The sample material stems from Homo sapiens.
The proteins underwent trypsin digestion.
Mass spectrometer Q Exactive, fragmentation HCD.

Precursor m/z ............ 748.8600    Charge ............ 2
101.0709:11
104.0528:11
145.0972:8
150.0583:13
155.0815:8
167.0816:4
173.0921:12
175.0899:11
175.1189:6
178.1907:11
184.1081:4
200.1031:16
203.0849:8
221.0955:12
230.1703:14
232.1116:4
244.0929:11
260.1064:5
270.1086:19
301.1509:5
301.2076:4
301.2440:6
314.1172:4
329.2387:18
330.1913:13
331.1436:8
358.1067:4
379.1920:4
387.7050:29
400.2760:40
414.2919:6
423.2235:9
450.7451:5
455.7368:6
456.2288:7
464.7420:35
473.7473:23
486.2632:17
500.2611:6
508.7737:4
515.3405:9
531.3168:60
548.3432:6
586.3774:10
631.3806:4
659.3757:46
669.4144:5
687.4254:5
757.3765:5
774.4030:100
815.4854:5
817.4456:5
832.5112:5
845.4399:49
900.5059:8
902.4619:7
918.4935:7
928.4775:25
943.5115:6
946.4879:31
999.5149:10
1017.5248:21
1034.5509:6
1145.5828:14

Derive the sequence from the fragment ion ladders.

In neutral form, the 2+ precursor at m/z 748.8600 has a mass of 1495.705 Da.

b series (read from the N-terminus; start 1.007, a proton):
b1 329.2387: +328.2314 = V with the terminal +229.16
b2 400.2760: +71.0373 = A
b3 531.3168: +131.0408 = M
b4 659.3757: +128.0589 = Q
b5 774.4030: +115.0273 = D
b6 845.4399: +71.0369 = A
b7 946.4879: +101.0480 = T
b8 1017.5248: +71.0369 = A
b9 1145.5828: +128.0580 = Q
From the last b ion to the whole peptide (MH+ - H2O): 333.12 = a mass that would fit M(+15.99) + W

Reading, N- to C-terminus: [TMT6plex]-VAMQDATAQ[gap 333.12] (unresolved stretches are given as masses).

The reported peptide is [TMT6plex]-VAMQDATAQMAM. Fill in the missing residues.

- MAM: calculated 333.118, observed 333.12
The whole peptide comes to 1495.704 Da, against 1495.705 measured.

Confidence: firm
Annotated peaks:
ion	m/z
y1	150.0583
y2	221.0955
b1	329.2387
b2	400.2760
b3	531.3168
b4	659.3757
b5	774.4030
b6	845.4399
b7	946.4879
b8	1017.5248
b9	1145.5828
y2-H2O	203.0849
b5-NH3	757.3765
b7-H2O	928.4775
b8-H2O	999.5149
a1	301.2440
a4	631.3806
a6	817.4456
a7	918.4935
int AT-CO	145.0972
int AT-H2O	155.0815
int AT	173.0921
int AQ	200.1031
int MQ-CO	232.1116
int QD	244.0929
int MQ	260.1064
int TAQ	301.1509
int AMQ	331.1436
imm(Q)	101.0709
imm(M)	104.0528
intact tag	230.1703